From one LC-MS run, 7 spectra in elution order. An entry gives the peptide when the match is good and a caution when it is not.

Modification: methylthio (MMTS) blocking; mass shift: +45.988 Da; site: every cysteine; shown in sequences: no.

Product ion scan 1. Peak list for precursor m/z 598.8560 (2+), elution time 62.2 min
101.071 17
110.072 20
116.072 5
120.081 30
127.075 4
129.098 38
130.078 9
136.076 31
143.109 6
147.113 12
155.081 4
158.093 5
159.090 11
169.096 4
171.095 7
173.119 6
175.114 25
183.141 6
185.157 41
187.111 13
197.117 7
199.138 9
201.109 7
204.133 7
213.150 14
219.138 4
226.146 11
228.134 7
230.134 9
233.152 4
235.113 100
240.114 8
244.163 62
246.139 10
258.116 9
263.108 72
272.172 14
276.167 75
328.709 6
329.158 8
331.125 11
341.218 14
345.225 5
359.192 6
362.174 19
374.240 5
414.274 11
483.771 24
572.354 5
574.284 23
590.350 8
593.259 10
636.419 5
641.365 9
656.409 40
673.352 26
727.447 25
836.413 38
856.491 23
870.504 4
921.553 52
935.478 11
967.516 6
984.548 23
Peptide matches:
  LVQEAPTIAVR, 80%
Fragment annotation: [(656.409, "y6+"), (727.447, "y7+"), (483.771, "y9-H2O++"), (856.491, "y8+"), (984.548, "y9+"), (101.071, "Q immonium"), (341.218, "b3+"), (328.709, "y6++"), (967.516, "y9-NH3+"), (345.225, "y3+"), (158.093, "y1-NH3+")]

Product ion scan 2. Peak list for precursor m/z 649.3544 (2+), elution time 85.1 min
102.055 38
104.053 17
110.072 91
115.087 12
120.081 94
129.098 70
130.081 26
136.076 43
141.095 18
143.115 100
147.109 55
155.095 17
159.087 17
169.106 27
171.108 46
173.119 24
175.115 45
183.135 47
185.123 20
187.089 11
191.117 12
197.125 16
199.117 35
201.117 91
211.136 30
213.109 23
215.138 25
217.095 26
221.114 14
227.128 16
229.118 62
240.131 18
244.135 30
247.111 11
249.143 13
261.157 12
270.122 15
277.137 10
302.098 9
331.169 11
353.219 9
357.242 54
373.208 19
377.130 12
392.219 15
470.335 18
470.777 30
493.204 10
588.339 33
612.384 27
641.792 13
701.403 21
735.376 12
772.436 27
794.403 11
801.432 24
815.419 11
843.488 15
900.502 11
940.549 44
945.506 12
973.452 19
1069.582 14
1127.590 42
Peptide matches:
  VEEPAALAELQK, 65%
Fragment annotation: [(229.118, "b2+"), (940.549, "y9+"), (102.055, "E immonium"), (588.339, "y5+"), (470.777, "y9++"), (843.488, "y8+"), (1069.582, "y10+")]

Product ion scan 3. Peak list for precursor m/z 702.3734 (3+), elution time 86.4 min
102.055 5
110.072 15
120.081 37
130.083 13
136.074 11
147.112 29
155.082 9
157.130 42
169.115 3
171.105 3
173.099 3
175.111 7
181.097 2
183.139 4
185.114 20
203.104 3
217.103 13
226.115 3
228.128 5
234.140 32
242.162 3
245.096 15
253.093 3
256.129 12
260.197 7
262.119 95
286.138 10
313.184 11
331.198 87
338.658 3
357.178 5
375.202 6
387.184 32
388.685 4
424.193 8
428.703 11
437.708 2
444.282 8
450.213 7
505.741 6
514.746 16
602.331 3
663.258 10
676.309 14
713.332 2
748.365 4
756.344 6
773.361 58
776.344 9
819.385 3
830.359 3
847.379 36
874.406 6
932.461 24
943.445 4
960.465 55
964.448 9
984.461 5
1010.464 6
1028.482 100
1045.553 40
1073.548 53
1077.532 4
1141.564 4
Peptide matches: no reliable match
Seems to contain ions of: FNLPGTPPESMGR/2 at m/z 701.84, with b2+ 262.119, b3+ 375.202, y4+ 450.213, y6+ 676.309, y7+ 773.361, y8+ 874.406, y10+ 1028.482, y11+ 1141.564

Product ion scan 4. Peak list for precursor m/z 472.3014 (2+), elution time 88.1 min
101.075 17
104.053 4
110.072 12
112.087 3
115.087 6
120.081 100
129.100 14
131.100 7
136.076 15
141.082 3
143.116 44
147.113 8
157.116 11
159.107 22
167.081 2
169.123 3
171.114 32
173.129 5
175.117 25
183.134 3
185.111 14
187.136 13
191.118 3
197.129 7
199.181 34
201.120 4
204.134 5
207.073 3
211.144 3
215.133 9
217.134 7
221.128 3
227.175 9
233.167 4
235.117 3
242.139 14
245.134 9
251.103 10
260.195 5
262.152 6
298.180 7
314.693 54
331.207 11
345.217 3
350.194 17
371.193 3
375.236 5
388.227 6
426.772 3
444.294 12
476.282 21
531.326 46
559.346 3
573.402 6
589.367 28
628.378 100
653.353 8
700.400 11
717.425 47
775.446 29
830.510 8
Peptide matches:
  LLTQLLSR, 70%
Fragment annotation: [(717.425, "y6+"), (199.181, "a2+"), (175.117, "y1+"), (700.400, "y6-NH3+"), (227.175, "b2+"), (830.510, "y7+"), (262.152, "y2+"), (375.236, "y3+"), (112.087, "R-NH3 immonium")]

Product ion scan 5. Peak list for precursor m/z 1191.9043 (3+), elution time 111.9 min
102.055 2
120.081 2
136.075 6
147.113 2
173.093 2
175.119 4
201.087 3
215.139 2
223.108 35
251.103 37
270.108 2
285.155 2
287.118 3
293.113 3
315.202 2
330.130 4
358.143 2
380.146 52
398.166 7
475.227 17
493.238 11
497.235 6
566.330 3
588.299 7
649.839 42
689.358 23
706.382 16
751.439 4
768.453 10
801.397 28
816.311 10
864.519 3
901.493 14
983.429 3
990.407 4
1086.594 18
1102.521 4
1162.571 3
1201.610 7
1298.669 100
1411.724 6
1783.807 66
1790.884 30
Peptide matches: not identified

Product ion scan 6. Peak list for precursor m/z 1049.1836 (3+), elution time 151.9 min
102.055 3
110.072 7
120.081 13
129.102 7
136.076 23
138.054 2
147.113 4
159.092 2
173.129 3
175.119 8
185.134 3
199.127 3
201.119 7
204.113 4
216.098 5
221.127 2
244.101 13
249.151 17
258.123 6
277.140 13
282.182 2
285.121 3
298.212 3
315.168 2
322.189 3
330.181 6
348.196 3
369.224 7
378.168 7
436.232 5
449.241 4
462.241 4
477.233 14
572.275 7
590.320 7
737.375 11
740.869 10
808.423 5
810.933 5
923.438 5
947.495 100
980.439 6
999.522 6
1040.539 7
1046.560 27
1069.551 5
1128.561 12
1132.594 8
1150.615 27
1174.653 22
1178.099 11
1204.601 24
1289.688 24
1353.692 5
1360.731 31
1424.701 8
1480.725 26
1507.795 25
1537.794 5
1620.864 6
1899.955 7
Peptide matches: unassigned
Seems to contain ions of: VTFELFADKVPITAENFR/2 at m/z 1049.05, with y1+ 175.119, y2+ 322.189, y3+ 436.232, b4+ 477.233, b5+ 590.320, b7+ 808.423, y8+ 947.495, y9+ 1046.560, b10+ 1150.615, y10+ 1174.653, y11+ 1289.688, y12+ 1360.731, y13+ 1507.795, y14+ 1620.864

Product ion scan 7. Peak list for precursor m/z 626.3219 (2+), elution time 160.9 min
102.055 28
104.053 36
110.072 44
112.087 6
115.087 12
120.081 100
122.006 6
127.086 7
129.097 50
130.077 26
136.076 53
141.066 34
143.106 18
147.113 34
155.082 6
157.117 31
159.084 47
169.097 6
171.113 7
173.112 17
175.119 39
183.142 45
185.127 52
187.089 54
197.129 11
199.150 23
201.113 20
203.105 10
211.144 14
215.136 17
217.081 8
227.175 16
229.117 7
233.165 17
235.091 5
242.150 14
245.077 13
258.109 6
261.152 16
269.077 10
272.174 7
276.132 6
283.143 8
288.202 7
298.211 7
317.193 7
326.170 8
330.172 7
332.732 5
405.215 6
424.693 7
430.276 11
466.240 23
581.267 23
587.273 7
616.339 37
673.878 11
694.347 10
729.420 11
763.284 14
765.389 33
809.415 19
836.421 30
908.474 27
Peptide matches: no confident match

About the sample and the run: Taxon: Gallus gallus. The study asks how chicken astrovirus infection, linked to white chick syndrome, changes the spleen proteome. Twenty-one-day-old specific-pathogen-free White Leghorn chickens were orally infected with the virus or given PBS, and spleens taken 4 days later were compared by label-free quantitative proteomics and integrated with earlier RNA-seq data. Conditions of this sample: strain: specific-pathogen-free White Leghorn; material: spleen; time: 4 days post-infection. Digestion of the proteins employed trypsin. Spectra were acquired on Q Exactive.